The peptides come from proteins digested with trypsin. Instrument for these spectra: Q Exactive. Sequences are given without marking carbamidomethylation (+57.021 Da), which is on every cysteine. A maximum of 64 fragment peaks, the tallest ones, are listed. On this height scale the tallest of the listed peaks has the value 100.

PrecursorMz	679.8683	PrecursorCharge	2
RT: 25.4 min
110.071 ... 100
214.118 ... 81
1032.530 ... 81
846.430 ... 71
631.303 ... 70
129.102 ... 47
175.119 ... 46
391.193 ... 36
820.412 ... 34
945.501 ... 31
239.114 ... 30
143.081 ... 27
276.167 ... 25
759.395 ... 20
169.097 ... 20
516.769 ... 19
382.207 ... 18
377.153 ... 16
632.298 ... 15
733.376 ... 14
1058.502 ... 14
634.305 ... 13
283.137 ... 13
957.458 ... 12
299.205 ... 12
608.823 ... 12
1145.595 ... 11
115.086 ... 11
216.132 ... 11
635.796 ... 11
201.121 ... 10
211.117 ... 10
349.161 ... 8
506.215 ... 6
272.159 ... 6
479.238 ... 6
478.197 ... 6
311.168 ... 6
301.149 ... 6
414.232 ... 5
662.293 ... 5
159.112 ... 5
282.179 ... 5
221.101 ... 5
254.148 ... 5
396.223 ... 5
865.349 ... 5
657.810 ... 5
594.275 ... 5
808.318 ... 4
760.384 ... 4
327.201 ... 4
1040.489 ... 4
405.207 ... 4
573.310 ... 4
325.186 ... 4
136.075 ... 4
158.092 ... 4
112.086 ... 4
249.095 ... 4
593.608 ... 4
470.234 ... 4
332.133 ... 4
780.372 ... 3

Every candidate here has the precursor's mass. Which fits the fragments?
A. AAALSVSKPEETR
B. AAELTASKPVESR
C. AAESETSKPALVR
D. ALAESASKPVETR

The answer is A.

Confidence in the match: 0.99
Labelled peaks:
214.118 → b3
1032.530 → y9
846.430 → y7
631.303 → y5
175.119 → y1
945.501 → y8
143.081 → b2
276.167 → y2
759.395 → y6
516.769 → y9^2+
299.205 → a4
608.823 → y11^2+
115.086 → a2
216.132 → internal-SK
201.121 → internal-LS
272.159 → internal-ALS
414.232 → b5
254.148 → internal-ALS-H2O
396.223 → b5-H2O
327.201 → b4
405.207 → y3
573.310 → y10^2+
158.092 → y1-NH3
112.086 → imm R-NH3